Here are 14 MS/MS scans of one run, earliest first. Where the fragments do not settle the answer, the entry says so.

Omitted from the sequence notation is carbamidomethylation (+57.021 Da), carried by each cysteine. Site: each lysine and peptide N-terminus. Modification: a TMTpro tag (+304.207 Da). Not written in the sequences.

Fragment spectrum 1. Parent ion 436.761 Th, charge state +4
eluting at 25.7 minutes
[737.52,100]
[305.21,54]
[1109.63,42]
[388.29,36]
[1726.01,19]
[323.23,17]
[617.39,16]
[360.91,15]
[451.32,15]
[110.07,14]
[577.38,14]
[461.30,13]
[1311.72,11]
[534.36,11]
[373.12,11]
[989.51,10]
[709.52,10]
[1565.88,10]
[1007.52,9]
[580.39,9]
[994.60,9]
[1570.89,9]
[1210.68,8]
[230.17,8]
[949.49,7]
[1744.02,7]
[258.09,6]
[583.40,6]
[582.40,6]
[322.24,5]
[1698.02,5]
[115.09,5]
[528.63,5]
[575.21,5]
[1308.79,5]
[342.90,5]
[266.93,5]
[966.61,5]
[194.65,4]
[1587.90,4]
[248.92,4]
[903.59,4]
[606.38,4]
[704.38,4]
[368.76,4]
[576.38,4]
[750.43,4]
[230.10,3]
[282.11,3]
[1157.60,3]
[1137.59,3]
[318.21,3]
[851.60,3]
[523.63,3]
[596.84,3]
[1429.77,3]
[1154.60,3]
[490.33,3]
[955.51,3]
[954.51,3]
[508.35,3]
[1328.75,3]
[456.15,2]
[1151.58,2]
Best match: not identified
Neutral mass: 1743.015 Da

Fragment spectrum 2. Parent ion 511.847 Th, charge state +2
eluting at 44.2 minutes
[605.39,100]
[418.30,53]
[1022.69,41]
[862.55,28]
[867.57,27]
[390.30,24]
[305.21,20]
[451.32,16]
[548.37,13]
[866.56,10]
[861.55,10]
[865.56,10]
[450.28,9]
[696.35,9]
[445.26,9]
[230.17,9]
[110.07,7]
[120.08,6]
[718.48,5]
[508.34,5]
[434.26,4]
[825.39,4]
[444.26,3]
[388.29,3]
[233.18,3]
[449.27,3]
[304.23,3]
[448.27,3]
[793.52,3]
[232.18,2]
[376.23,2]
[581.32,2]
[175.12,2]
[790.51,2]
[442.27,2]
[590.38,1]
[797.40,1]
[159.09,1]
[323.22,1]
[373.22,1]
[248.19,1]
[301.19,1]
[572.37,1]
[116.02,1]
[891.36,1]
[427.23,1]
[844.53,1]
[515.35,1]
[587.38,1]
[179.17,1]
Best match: no confident match
Neutral mass: 1021.679 Da

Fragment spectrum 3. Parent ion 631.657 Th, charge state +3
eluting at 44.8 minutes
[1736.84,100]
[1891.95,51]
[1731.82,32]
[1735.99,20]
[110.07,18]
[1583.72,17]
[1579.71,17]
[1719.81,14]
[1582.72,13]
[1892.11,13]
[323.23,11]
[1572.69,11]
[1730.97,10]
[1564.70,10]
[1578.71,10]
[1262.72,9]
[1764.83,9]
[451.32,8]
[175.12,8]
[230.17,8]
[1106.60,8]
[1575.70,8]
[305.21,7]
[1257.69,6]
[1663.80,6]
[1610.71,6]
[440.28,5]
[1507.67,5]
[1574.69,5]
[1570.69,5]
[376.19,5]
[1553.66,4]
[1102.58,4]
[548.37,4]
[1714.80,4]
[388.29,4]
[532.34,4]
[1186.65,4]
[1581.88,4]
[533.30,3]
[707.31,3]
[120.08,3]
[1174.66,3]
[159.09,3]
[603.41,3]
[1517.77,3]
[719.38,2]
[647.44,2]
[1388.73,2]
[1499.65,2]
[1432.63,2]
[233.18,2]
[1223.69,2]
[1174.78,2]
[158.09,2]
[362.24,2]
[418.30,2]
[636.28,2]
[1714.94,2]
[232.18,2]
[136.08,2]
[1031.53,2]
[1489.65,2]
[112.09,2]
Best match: unassigned
Neutral mass: 1891.949 Da

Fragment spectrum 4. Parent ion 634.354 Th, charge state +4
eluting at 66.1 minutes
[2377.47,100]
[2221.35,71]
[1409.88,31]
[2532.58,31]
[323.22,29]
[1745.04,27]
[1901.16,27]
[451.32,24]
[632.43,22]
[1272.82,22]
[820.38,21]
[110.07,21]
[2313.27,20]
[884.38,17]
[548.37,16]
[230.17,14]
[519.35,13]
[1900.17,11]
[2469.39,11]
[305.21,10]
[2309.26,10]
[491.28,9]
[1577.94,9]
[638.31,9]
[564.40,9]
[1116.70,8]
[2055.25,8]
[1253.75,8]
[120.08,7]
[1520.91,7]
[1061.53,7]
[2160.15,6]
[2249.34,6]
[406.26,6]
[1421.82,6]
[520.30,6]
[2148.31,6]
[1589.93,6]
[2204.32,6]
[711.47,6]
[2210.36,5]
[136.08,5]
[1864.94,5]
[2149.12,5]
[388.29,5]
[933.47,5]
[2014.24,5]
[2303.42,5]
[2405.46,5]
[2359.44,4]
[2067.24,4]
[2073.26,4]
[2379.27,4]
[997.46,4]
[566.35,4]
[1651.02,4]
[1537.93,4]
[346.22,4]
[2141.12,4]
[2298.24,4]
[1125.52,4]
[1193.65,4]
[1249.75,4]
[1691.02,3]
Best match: no confident match
Neutral mass: 2533.387 Da

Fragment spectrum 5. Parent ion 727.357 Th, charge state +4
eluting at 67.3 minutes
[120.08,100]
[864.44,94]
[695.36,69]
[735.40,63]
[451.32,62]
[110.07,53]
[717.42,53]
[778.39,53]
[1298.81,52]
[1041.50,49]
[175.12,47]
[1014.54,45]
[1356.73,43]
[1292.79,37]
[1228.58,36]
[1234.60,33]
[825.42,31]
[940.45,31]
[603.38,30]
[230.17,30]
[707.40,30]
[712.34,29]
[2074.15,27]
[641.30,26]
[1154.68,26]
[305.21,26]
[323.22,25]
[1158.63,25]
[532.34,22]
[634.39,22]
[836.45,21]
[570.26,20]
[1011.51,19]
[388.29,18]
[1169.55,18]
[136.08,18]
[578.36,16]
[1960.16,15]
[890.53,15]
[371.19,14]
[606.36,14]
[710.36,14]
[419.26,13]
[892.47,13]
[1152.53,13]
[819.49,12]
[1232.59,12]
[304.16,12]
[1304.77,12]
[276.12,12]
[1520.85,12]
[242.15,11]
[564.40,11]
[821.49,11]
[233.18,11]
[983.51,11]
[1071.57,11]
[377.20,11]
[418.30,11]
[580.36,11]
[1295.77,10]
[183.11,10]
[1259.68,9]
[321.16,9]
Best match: no reliable match
Neutral mass: 2905.399 Da

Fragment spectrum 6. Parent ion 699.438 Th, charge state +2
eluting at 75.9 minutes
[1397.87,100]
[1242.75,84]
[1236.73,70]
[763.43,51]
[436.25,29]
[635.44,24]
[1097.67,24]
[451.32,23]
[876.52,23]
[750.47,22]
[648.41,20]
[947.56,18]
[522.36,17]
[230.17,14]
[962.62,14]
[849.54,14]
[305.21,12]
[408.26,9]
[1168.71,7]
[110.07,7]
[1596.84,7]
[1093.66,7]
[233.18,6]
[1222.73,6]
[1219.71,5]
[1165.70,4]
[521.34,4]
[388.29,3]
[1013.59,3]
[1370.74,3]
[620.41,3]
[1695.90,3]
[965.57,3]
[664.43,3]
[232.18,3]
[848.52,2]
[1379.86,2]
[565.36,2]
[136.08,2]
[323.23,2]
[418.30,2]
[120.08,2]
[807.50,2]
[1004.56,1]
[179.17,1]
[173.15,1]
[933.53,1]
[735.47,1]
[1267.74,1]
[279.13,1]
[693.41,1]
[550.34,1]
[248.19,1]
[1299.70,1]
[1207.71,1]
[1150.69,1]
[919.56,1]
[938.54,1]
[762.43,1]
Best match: unassigned
Neutral mass: 1396.861 Da

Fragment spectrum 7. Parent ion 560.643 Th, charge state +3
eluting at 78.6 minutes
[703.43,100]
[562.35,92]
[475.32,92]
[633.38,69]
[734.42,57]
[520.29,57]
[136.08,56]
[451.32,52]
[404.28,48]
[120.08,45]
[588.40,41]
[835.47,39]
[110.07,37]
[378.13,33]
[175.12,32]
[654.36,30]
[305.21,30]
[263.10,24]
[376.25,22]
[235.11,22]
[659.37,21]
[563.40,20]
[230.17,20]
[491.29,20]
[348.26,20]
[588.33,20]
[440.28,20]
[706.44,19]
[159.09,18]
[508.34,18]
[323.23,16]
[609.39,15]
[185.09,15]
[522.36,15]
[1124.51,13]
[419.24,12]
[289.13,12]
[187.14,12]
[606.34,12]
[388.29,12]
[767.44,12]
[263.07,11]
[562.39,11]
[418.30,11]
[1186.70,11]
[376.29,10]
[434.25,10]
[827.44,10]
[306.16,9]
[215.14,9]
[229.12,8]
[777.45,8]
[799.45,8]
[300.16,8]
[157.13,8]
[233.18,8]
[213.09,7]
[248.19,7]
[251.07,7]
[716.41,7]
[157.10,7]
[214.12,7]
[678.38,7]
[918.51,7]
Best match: unknown
Neutral mass: 1678.907 Da

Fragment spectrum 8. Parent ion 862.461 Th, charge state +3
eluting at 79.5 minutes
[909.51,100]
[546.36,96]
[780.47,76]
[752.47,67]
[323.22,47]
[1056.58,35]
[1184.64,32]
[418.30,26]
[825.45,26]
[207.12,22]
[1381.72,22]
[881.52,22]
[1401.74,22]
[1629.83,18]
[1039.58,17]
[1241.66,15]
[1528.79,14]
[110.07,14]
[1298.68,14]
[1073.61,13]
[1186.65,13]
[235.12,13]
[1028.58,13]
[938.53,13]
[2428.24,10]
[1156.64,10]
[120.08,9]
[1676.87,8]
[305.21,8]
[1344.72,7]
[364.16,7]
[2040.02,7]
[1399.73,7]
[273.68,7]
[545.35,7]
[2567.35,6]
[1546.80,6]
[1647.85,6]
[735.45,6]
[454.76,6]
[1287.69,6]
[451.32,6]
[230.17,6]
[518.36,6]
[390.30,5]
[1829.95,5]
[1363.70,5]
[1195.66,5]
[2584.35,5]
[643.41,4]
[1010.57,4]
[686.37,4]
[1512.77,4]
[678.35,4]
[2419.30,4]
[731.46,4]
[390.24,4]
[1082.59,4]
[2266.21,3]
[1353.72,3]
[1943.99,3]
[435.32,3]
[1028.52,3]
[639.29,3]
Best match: no reliable match
Neutral mass: 2584.361 Da

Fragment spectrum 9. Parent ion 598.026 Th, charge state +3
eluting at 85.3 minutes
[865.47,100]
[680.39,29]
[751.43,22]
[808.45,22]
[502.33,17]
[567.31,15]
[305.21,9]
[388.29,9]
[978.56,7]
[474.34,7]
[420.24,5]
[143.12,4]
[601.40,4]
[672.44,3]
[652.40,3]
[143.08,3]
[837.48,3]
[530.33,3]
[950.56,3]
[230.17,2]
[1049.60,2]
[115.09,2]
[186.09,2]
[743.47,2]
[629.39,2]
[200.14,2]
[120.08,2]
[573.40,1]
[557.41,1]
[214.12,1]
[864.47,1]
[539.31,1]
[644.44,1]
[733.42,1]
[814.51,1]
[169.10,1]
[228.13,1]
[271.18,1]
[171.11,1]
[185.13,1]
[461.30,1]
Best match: unassigned
Neutral mass: 1791.056 Da

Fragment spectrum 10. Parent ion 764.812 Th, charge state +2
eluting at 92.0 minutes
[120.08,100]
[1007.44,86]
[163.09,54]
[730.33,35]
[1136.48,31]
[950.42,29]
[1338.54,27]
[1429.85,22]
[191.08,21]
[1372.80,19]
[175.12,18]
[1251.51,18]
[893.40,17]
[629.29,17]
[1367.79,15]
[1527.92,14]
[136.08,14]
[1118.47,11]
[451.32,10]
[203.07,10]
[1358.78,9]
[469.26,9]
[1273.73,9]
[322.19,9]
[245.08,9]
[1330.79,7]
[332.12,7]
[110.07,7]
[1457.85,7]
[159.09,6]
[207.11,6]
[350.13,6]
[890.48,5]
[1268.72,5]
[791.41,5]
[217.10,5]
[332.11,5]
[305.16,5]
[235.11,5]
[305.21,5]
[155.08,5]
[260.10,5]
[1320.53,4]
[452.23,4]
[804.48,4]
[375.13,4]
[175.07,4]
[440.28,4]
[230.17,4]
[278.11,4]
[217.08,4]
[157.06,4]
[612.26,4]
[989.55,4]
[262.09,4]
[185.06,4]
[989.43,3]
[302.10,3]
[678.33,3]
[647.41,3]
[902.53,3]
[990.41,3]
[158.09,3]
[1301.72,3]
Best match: no reliable match
Neutral mass: 1527.609 Da

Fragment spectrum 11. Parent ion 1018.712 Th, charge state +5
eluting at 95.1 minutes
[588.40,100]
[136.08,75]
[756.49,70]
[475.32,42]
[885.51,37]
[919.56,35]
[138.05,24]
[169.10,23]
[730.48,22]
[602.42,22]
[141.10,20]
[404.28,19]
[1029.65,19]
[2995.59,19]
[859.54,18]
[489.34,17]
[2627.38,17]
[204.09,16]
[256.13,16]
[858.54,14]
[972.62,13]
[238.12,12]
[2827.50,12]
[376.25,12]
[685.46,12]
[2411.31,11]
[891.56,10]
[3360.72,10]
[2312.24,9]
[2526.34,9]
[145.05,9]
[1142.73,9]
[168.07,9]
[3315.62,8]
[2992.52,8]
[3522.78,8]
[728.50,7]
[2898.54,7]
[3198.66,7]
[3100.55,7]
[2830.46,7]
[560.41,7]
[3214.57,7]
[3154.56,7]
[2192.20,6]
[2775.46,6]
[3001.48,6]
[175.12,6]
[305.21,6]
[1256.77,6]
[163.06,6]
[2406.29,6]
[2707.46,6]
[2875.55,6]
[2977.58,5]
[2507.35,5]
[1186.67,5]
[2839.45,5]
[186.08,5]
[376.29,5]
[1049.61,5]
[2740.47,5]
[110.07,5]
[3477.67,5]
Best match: unassigned
Neutral mass: 5088.524 Da

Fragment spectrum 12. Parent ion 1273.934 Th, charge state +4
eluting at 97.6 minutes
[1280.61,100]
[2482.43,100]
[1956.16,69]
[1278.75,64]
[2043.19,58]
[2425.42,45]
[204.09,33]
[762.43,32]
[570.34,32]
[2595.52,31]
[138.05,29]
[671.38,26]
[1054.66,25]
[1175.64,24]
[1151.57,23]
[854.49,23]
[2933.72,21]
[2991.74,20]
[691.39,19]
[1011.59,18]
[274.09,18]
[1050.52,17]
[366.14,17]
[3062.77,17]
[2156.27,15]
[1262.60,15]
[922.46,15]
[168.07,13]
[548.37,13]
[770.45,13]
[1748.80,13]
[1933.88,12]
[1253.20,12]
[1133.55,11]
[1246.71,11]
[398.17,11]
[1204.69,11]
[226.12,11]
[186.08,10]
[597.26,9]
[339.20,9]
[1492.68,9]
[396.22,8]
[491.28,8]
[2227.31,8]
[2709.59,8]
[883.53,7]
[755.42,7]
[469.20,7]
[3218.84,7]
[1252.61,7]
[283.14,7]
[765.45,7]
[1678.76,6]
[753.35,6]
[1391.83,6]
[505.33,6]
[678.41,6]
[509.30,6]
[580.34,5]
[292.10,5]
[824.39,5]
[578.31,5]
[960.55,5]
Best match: unassigned
Neutral mass: 5091.707 Da

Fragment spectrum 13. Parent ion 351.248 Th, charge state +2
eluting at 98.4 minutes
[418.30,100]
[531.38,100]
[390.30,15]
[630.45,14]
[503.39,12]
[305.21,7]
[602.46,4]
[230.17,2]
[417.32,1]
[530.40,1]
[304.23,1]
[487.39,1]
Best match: no reliable match
Neutral mass: 700.481 Da

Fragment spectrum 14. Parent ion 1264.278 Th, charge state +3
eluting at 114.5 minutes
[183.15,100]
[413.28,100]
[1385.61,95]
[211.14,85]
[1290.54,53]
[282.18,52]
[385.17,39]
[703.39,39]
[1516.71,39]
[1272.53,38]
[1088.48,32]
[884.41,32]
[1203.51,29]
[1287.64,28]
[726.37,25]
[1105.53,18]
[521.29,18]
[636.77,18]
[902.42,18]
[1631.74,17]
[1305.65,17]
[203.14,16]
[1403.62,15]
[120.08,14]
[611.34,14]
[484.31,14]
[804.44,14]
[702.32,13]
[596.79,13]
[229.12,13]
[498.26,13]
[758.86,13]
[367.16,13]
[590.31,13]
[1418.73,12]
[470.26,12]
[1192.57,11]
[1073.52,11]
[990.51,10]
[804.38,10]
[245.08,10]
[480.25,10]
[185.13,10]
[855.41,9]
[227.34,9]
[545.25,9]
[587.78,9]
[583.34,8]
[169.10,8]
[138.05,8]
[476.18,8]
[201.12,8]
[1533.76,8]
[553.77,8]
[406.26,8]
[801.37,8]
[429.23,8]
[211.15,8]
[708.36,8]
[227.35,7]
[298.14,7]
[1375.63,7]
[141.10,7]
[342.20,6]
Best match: unknown
Neutral mass: 3789.812 Da

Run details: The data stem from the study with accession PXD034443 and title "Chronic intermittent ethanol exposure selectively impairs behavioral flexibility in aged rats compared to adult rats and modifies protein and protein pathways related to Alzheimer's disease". Sample organism: Rattus norvegicus. Young adult (8 weeks) and aged (70 weeks) rats received ethanol or water by gavage every other day ten times, then were tested for spatial memory and behavioral flexibility. Hippocampal proteomes and phosphoproteomes were compared between ethanol- and water-treated rats within each age group using TMTpro multiplexing, with one plex per age group fractionated into many runs. Sample details: material: hippocampus; time: young adult (8 weeks old at start); tmt mix: ethanol gavage and water gavage rats; fraction: 15. The peptides result from digestion with trypsin. Instrument used: Q Exactive HF.